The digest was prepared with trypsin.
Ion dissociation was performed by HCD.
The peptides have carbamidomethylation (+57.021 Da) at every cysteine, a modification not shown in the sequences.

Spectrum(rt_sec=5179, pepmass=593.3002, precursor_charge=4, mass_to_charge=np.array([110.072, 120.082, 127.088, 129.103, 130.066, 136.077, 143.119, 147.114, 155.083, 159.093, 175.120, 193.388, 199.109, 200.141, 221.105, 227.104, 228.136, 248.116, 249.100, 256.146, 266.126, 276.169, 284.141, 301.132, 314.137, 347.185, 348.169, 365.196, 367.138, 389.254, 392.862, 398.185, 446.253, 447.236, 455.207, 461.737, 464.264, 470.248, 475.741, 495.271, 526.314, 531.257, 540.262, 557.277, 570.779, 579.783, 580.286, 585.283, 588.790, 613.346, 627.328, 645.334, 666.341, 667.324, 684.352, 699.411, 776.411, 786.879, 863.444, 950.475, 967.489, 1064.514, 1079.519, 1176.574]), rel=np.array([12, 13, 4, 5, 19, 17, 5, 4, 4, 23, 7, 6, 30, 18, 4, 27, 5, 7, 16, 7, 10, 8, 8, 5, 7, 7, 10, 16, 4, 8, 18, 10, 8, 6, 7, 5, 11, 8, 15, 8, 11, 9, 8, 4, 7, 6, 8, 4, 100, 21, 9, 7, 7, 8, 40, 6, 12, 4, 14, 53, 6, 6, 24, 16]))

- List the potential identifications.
  QHVVYGPWNLPQ[Deamidated]SSYSHLTR
P(correct): 99%
Runners-up: nothing close

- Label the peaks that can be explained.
  * 110.072 = immonium H
* 127.088 = internal GP-CO
* 136.077 = immonium Y
* 155.083 = internal GP
* 159.093 = immonium W
* 175.120 = y1
* 199.109 = internal PQ[Deamidated]-CO
* 200.141 = internal NL-CO
* 227.104 = internal PQ[Deamidated]
* 228.136 = internal NL
* 248.116 = b2-H2O
* 249.100 = b2-NH3
* 256.146 = internal PW-CO
* 266.126 = b2
* 276.169 = y2
* 284.141 = internal PW
* 301.132 = internal WN
* 314.137 = internal PQ[Deamidated]S
* 347.185 = b3-H2O
* 348.169 = b3-NH3
* 365.196 = b3
* 389.254 = y3
* 392.862 = y10 3+
* 398.185 = internal PWN
* 446.253 = b4-H2O
* 447.236 = b4-NH3
* 455.207 = internal GPWN
* 464.264 = b4
* 475.741 = y8 2+
* 526.314 = y4
* 531.257 = y9-H2O 2+
* 540.262 = y9 2+
* 579.783 = y10-H2O 2+
* 580.286 = y10-H2O 2+ 13C
* 588.790 = y10 2+
* 613.346 = y5
* 627.328 = b5
* 645.334 = y11 2+
* 666.341 = b6-H2O
* 667.324 = b6-NH3
* 684.352 = b6
* 776.411 = y6
* 786.879 = y13-NH3 2+
* 863.444 = y7
* 950.475 = y8
* 967.489 = b8
* 1079.519 = y9
* 1176.574 = y10

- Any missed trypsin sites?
  None were missed.

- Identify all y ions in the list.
  y1, y2, y3, y4, y5, y6, y7, y8, y9, y10 and y11.

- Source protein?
  Extracellular matrix protein 1 (ECM1, Q16610), residues 186 to 205.